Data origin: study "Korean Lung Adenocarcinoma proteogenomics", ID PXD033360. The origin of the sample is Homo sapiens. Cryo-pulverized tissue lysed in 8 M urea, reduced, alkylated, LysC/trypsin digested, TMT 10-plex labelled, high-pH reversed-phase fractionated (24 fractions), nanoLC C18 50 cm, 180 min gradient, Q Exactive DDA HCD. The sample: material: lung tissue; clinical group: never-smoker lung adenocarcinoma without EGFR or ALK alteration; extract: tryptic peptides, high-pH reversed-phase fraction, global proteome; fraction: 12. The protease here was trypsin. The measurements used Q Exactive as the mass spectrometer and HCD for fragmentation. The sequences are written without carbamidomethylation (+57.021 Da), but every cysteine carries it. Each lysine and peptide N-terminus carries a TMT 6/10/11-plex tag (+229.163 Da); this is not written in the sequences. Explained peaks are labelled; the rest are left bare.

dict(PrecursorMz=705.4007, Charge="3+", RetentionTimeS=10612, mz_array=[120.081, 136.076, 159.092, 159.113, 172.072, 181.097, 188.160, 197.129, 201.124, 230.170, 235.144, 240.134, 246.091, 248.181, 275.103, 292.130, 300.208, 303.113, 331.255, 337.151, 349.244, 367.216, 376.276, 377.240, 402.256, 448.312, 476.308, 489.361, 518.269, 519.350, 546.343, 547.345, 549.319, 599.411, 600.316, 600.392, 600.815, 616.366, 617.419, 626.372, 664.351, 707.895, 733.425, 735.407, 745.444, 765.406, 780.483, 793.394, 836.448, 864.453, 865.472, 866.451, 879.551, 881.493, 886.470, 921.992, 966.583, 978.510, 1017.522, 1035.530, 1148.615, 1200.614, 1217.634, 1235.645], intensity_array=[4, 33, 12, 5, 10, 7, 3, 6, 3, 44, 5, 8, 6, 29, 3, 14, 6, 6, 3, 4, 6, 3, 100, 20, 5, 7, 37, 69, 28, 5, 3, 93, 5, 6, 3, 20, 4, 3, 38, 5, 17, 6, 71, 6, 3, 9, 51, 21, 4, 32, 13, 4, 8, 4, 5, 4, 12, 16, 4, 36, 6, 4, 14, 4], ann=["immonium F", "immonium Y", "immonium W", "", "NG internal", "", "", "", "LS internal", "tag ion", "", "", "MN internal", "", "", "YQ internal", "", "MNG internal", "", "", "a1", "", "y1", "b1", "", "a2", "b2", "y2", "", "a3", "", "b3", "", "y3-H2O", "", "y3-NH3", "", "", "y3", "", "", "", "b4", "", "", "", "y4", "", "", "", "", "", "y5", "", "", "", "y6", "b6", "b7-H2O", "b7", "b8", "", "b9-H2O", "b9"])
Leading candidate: FVAWMNGLSVYQIK, 99%
Elemental formula: C95[13C]8H158N20[15N]2O23S; Mass error: +0.1 ppm; Explained intensity: 74%; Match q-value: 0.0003; From protein: Cytoplasmic dynein 1 heavy chain 1 (DYNC1H1, Q14204); Residues: 2949-2962; Species: Homo sapiens